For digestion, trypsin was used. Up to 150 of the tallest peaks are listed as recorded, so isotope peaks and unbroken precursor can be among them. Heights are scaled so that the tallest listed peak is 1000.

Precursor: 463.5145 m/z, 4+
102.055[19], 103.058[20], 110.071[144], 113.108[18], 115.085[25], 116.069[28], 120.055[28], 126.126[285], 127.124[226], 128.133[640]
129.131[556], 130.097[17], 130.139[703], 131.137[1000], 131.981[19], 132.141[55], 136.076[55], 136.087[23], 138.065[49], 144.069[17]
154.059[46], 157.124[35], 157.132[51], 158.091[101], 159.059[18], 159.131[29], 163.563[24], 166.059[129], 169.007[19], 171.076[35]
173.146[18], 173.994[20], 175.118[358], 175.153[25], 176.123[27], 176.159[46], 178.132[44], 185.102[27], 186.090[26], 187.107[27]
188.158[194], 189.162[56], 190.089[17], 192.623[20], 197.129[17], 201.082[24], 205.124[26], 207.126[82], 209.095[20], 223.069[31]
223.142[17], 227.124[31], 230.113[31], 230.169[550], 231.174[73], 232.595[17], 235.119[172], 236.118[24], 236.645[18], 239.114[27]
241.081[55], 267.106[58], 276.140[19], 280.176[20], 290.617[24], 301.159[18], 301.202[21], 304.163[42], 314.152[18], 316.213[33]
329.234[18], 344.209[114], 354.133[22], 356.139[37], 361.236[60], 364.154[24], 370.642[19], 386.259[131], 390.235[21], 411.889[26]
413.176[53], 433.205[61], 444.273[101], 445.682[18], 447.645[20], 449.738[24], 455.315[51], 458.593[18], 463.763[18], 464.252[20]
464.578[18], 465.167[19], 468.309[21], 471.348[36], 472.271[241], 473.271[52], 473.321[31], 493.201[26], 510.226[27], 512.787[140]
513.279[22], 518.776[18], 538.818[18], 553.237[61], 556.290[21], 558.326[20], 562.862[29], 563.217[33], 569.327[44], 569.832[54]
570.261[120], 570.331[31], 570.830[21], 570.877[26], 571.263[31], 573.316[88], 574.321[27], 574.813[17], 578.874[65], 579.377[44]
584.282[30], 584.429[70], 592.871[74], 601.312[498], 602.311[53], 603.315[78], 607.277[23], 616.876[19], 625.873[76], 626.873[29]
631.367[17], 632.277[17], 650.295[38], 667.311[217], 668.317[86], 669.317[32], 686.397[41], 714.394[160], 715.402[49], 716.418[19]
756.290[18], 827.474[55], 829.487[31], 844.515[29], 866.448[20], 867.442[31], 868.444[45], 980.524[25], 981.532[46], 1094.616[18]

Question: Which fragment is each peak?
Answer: 175.118 is y1 +R; 304.163 is y2 +E; 433.205 is y3 +E; 570.261 is y4 +H; 667.311 is y5 +P; 512.787 is y6++ +K[+229.1629]; 569.327 is y7++ +L; 625.873 is y8++ +L; 344.209 is b1 +[+229.1629]-N; 472.271 is b2 +Q; 601.312 is b3 +E; 714.394 is b4 +L; 827.474 is b5 +L; 592.871 is b6++ +K[+229.1629]; 158.091 is y1-NH3; 144.069 is y2-NH3++; 553.237 is y4-NH3; 650.295 is y5-NH3; 616.876 is y8-H2O++; 584.282 is b3-NH3; 316.213 is a1; 444.273 is a2; 573.316 is a3; 686.397 is a4; 235.119 is int(PH); 239.114 is int(HE-CO); 267.106 is int(HE); 455.315 is int(K[+229.1629]P); 471.348 is int(LK[+229.1629]); 493.201 is int(PHEE); 584.429 is int(LLK[+229.1629]); 102.055 is immonium E; 110.071 is immonium H; 230.169 is cleaved tag; 126.126 is reporter; 127.124 is reporter; 128.133 is reporter; 129.131 is reporter; 130.139 is reporter; 131.137 is reporter; 132.141 is reporter isotope; 176.123 is y1 isotope; 231.174 is cleaved tag isotope; 473.271 is b2 isotope; 569.832 is y7++ isotope; 570.331 is y7++ 2nd isotope; 570.830 is y7++ 3rd isotope; 574.321 is a3 isotope; 602.311 is b3 isotope; 668.317 is y5 isotope; 669.317 is y5 2nd isotope; 715.402 is b4 isotope

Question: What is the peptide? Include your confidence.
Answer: [+229.1629]-NQELLK[+229.1629]PHEER
Conf.: 99%

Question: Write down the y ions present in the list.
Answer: y1, y2, y3, y4, y5, y6, y7 and y8.

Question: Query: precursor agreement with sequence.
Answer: The calculated m/z is 463.5177, so the error is -6.8 ppm.

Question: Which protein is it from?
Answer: 26S proteasome regulatory subunit (HaLaN_04486, A0A699YRE4, Haematococcus lacustris), residues 99 to 109.

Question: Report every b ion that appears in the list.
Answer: b1, b2, b3, b4, b5 and b6.